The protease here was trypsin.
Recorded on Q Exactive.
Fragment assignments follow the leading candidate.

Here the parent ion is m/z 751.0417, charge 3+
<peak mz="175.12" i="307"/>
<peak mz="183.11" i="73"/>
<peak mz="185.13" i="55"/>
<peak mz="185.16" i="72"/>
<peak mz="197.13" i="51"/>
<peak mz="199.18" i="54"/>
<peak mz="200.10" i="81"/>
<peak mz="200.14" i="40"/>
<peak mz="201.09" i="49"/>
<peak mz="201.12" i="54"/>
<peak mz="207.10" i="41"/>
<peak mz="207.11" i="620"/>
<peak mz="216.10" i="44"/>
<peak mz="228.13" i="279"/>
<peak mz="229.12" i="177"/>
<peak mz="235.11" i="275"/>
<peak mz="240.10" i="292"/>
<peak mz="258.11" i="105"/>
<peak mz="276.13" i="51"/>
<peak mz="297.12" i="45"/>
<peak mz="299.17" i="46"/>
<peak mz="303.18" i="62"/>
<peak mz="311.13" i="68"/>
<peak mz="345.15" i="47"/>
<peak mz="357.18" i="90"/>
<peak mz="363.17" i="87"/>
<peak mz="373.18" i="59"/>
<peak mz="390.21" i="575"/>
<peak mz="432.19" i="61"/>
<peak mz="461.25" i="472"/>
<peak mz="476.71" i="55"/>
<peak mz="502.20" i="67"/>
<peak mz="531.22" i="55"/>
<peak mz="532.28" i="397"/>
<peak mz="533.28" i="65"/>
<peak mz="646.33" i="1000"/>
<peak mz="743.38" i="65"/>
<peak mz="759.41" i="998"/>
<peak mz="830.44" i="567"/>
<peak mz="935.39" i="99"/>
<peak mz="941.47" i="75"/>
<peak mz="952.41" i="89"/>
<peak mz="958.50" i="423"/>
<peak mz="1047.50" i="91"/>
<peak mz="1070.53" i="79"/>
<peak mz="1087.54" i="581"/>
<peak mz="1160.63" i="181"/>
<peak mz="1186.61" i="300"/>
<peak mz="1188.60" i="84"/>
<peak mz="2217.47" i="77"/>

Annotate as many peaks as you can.
  175.12 y1+
  303.18 y2+
  390.21 y3+
  461.25 y4+
  532.28 y5+
  646.33 y6+
  759.41 y7+
  830.44 y8+
  958.50 y9+
  1087.54 y10+
  1186.61 y11+
  235.11 b2+
  363.17 b3+
  952.41 b9+
  373.18 y3-NH3+
  941.47 y9-NH3+
  1070.53 y10-NH3+
  345.15 b3-H2O+
  531.22 b5-NH3+
  935.39 b9-NH3+
  207.11 a2+
  185.13 int(AL)
  200.10 int(QA)
  200.14 int(LN-CO)
  201.09 int(EA)
  201.12 int(VE-CO)
  216.10 int(SQ)
  228.13 int(LN)
  229.12 int(VE)
  240.10 int(EQ-H2O)
  258.11 int(EQ)
  276.13 int(FQ)
  299.17 int(ALN)
  357.18 int(VEQ)

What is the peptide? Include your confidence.
SFQANGFEALVEQALNAASQR (secure, 99%)

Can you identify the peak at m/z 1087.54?
The annotation at m/z 1087.54 is y10+, which stands for the last 10 residues (EQALNAASQR), charge 1+.